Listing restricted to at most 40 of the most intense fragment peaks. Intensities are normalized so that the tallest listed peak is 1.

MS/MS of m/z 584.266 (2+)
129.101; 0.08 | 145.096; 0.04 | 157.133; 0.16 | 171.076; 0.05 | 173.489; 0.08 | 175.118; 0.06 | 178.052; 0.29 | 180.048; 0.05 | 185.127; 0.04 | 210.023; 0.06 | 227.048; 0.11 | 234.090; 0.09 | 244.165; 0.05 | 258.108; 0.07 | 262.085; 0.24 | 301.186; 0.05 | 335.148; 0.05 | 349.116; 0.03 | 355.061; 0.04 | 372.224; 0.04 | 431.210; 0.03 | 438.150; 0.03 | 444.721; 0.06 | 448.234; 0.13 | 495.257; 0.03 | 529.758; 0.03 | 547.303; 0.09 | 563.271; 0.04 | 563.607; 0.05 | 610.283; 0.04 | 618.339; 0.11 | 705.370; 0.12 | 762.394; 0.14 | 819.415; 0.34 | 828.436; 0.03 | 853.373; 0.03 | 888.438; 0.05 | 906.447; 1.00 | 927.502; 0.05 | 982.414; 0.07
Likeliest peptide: TC[Carbamidomethyl]SGGSAVLC[Carbamidomethyl]R
How sure: very strong
Other contenders: -
Calculated mass: 1166.5172 Da | Bonds covered: 9 of 10 | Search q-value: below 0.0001 | Species: Mus musculus | Neutral mass: 1166.517 Da
Marked peaks: 906.447 y9; 819.415 y8; 262.085 b2; 762.394 y7; 448.234 y3; 705.370 y6; 618.339 y5; 234.090 a2; 547.303 y4; 175.118 y1; 444.721 y9-H2O^2; 335.148 y2; 888.438 y9-H2O; 431.210 y3-NH3; 349.116 b3

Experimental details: The sample was taken from Mus musculus. Proteins were digested with trypsin. Instrument and fragmentation method: Orbitrap Fusion Lumos, HCD.